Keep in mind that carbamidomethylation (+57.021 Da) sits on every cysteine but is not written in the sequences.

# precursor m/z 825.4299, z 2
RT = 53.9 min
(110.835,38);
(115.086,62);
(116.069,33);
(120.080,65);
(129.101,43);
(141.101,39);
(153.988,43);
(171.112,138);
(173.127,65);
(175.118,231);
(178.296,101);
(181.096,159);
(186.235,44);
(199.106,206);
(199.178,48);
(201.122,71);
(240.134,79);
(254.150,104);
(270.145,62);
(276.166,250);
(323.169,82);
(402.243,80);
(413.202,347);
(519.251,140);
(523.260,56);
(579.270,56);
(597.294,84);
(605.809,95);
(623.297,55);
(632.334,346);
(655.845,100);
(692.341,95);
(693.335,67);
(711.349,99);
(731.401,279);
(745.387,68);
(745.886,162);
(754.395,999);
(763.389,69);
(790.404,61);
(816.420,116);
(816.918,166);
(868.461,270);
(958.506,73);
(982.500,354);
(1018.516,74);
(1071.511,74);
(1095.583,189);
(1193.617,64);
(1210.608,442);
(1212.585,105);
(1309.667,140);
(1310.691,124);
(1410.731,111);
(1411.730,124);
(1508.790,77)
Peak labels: a2 = 115.086; internal PT-CO = 171.112; internal TV-CO = 173.127; y1 = 175.118; internal PT-H2O = 181.096; internal PT = 199.106; internal TV = 201.122; b3 = 240.134; internal APT = 270.145; y2 = 276.166; b4-H2O = 323.169; internal PTVD = 413.202; y4 = 519.251; y10-NH3^2+ = 597.294; y10^2+ = 605.809; y5 = 632.334; y6 = 731.401; y13-H2O^2+ = 745.387; y13-NH3^2+ = 745.886; y13^2+ = 754.395; precursor-H2O^2+ = 816.420; precursor-NH3^2+ = 816.918; y7 = 868.461; y8 = 982.500; b10 = 1018.516; y9 = 1095.583; y10 = 1210.608; y11 = 1309.667; y12 = 1410.731; y12 13C = 1411.730
Ranked matches: {"AAPTVDLNHVLNETR": 0.99}
Modifications: none; Elemental formula: C70H116N22O24; Monoisotopic mass: 1648.8533 Da; Precursor neutral mass: 1648.845 Da; Specificity: one end was not made by the enzyme; Residues the ladder does not order: N12-E13

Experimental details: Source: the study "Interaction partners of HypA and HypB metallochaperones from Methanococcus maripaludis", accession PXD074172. Organism: Methanococcus maripaludis. Sample conditions: material: Strep-Tactin affinity-purified protein complexes. Digestion enzyme: trypsin. Spectra were acquired on Orbitrap Fusion Lumos.